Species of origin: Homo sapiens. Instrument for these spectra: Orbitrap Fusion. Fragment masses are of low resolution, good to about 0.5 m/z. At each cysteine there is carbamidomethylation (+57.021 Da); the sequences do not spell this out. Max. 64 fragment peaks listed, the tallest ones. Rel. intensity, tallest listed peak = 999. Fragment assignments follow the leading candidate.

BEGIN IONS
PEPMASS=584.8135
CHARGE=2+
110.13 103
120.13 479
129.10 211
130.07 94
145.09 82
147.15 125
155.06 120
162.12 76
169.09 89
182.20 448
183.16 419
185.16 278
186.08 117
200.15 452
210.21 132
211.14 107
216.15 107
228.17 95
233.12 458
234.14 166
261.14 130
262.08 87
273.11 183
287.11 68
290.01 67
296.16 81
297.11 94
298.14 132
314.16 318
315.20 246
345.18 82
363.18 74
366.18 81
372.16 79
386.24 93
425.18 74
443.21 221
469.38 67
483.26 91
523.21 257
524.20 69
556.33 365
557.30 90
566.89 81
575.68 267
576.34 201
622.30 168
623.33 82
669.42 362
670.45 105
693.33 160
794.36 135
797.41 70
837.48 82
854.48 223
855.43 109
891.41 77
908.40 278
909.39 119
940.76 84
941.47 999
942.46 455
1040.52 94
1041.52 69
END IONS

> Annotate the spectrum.
941.47: y8+; 942.46: y8+ 13C; 200.15: a2+; 556.33: y4+; 669.42: y5+; 314.16: y2+; 185.16: y1+; 575.68: prec-H2O++; 315.20: b3+; 854.48: y7+; 443.21: y3+; 210.21: b2-H2O+; 298.14: b3-NH3+; 670.45: y5+ 13C; 228.17: b2+; 297.11: b3-H2O+ or y2-NH3+; 1040.52: y9+; 483.26: b5-NH3+; 557.30: y4+ 13C; 837.48: b8-H2O+ or y7-NH3+; 296.16: y2-H2O+; 372.16: b4+; 425.18: y3-H2O+; 797.41: y6+; 1041.52: y9+ 13C; 287.11: a3+

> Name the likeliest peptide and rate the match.
QVSGQLLEER[Label:13C(6)15N(4)] (0.99)

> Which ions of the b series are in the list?
b2, b3 and b4.

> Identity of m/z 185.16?
The peak at m/z 185.16 is assigned to y1+, which represents the last residue (R), charge 1+.

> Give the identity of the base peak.
m/z 941.47: y8+, the last 8 residues (SGQLLEER), charge 1+.